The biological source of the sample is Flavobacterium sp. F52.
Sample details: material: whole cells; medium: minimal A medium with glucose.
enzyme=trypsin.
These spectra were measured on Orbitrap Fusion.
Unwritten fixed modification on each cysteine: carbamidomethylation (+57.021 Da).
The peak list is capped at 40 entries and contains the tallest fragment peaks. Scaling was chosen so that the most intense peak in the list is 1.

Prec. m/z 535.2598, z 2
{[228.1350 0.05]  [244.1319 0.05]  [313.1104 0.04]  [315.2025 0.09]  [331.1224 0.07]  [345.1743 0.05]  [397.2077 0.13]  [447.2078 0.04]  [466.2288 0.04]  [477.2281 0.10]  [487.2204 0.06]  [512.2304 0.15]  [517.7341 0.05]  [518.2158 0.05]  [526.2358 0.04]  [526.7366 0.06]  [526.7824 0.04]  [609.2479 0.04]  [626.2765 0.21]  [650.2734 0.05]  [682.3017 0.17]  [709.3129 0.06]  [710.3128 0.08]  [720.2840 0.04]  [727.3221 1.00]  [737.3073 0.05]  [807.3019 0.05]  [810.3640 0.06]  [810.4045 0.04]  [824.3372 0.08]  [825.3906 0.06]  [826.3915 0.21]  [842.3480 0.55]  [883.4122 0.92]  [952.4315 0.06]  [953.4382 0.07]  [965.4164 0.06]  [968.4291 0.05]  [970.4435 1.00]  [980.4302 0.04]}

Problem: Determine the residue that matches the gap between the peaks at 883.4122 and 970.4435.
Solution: The match is serine (S): gap 87.0313, residue mass 87.0320.

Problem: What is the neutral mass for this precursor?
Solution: The calculation (m/z − 1.00728) × 2 returns 1068.505 Da.

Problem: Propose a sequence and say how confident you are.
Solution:
1) VSGVTNDYSK | confident, 99%

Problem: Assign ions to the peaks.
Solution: [(970.4435, "y(9)"), (727.3221, "y(6)"), (883.4122, "y(8)"), (626.2765, "y(5)"), (826.3915, "y(7)"), (512.2304, "y(4)"), (397.2077, "y(3)"), (331.1224, "internal-TND"), (952.4315, "y(9)-H2O"), (709.3129, "y(6)-H2O"), (345.1743, "internal-SGVT"), (609.2479, "y(5)-NH3"), (313.1104, "internal-TND-H2O")]

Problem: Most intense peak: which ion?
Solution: m/z 970.4435 is labelled y(9), which refers to the last 9 residues (SGVTNDYSK), charge 1+.